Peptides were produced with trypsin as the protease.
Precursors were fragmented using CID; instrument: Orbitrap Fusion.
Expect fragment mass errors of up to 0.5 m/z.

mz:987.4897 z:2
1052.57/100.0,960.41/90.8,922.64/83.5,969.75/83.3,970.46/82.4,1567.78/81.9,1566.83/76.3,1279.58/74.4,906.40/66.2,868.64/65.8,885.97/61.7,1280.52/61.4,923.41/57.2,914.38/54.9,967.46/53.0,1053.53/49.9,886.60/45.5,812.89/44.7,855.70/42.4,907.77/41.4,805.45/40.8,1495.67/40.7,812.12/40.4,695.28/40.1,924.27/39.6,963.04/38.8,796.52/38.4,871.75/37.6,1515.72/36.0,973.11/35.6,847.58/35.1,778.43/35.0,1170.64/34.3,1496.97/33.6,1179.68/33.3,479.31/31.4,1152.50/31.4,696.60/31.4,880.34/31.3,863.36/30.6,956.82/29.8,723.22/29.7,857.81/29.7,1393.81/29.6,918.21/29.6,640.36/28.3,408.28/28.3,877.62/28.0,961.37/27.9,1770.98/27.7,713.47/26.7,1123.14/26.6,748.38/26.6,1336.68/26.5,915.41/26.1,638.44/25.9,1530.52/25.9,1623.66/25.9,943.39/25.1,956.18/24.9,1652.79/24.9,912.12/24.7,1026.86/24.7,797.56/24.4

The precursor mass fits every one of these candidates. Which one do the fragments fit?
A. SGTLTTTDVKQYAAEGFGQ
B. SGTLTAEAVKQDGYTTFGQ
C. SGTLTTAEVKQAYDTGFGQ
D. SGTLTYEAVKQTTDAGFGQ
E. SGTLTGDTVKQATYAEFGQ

Best fit: D

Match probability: 99%
Peaks accounted for: 408.28 y4+ | 479.31 y5+ | 640.36 b12++ | 695.28 y7+ | 748.38 b14++ | 796.52 y8+ | 797.56 y8+ 13C | 805.45 b8-H2O+ | 885.97 b17++ | 1052.57 y10+ | 1053.53 y10+ 13C | 1279.58 b12+ | 1280.52 b12+ 13C | 1495.67 b14+ | 1566.83 b15+ | 1567.78 b15+ 13C | 1623.66 b16+ | 1770.98 b17+